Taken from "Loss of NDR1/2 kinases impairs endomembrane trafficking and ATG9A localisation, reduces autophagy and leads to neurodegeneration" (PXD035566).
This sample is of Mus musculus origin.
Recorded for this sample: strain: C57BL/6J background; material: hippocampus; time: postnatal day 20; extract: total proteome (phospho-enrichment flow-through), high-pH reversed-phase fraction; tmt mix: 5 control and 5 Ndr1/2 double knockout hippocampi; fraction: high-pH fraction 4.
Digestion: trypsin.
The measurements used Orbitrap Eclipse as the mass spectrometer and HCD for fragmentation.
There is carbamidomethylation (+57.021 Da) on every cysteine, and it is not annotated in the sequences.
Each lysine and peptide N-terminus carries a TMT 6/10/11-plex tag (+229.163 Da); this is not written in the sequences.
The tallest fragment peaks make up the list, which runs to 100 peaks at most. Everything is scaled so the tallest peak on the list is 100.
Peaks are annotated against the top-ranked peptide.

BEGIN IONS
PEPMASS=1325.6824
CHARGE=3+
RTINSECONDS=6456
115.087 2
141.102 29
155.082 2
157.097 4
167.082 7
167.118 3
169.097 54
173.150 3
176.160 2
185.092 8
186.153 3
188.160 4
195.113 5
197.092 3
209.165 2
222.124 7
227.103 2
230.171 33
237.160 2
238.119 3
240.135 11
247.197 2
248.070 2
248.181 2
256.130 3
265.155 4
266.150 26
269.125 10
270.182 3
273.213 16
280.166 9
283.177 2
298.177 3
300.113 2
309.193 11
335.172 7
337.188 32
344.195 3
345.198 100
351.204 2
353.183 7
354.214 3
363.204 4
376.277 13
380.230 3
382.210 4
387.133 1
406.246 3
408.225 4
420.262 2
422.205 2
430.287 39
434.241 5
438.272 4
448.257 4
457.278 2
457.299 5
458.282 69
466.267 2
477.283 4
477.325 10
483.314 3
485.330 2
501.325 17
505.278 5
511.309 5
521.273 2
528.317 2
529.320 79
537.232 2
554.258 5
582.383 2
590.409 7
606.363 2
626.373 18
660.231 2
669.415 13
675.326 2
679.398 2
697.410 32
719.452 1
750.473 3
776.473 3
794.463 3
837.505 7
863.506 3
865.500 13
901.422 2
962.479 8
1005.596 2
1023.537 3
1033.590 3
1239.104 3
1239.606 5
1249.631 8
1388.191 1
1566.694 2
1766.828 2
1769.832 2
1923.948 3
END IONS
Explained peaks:
376.28,y1 +K
477.33,y2 +T
590.41,y3 +L
719.45,y4 +E
776.47,y5 +G
863.51,y6 +S
1023.54,y7 +C
1249.63,y9 +PE
1923.95,y15
962.48,y15++
1239.10,y21++
345.20,b1 +D
458.28,b2 +L
529.32,b3 +A
626.37,b4 +P
697.41,b5 +A
794.46,b6 +P
865.50,b7 +A
1033.59,b9 +PA
380.23,y5-NH3++
511.31,b3-H2O
679.40,b5-H2O
430.29,a2
501.33,a3
669.42,a5
837.51,a7
1005.60,a9
141.10,AP-CO internal
155.08,PG internal
157.10,PS-CO internal
167.08,PS-H2O internal
169.10,AP internal
185.09,PS internal
227.10,PE internal
238.12,APS-H2O internal
240.14,APA internal
248.07,SC internal
256.13,APS internal
266.15,PAP internal
269.13,PGN internal
280.17,PSL-H2O internal
298.18,PSL internal
337.19,APAP internal
353.18,PAPS internal
382.21,LPGN internal
387.13,PEC internal
434.24,PAPAP internal
466.27,PAPSL internal
505.28,PAPAPA internal
521.27,PAPAPS internal
554.26,PGNLGD internal
660.23,PECSGE internal
230.17,intact tag
1239.61,y21++ isotope
Peptide call: DLAPAPAPAPAPSLPGNLGDGTLSCRPECSGELTK [0.99]
PTMs: only the fixed ones
Formula: C165[13C]8H282N44[15N]2O56S2
Theoretical neutral mass: 3974.0283 Da
Precursor mass error: -0.7 ppm
Source protein: Microtubule-associated protein 1A (Map1a, Q9QYR6)
Location: 2289-2323
Order not shown by the fragments: P8-A9, P10-L14, P15-D20, G21-R26, P27-E28